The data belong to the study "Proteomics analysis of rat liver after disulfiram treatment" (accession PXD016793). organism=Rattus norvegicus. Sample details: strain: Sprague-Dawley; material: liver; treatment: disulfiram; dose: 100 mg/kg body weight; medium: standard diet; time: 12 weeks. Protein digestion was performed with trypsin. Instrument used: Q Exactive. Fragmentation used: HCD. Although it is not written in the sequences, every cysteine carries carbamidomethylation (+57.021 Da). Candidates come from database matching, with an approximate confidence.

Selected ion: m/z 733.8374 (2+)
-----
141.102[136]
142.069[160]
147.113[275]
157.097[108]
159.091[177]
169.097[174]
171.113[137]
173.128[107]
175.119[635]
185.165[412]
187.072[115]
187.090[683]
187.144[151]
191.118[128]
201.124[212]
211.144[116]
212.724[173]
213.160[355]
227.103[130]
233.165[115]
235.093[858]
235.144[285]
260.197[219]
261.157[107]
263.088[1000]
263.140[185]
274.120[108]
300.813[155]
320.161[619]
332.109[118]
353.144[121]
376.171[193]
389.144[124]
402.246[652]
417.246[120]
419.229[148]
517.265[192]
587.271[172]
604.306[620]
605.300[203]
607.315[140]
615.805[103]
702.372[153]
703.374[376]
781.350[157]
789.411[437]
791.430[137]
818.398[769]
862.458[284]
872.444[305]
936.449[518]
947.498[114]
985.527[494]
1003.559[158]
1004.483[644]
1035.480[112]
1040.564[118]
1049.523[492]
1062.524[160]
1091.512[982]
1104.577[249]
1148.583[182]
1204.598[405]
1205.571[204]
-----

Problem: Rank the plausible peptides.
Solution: MMLSWDVSN(+0.98)GVAR
Confidence: 90%
Alternative assignments: none in contention

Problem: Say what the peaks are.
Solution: 157.097 -> int GV, 159.091 -> W immonium, 171.113 -> int VA, 173.128 -> int LS-CO, 175.119 -> y1, 201.124 -> int LS, 235.093 -> a2, 263.088 -> b2, 274.120 -> int SW, 376.171 -> b3, 389.144 -> int SWD, 402.246 -> y4, 604.306 -> y6, 703.374 -> y7, 818.398 -> y8, 1004.483 -> y9, 1091.512 -> y10, 1204.598 -> y11

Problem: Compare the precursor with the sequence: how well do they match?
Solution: That is an error of -6.2 ppm, since the calculated m/z is 733.8420.

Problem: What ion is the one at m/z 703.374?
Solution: m/z 703.374 is due to y7, that is, the last 7 residues (VSNGVAR), charge 1+.

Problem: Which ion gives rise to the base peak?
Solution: m/z 263.088 is assigned as b2, that is, the first 2 residues (MM), charge 1+.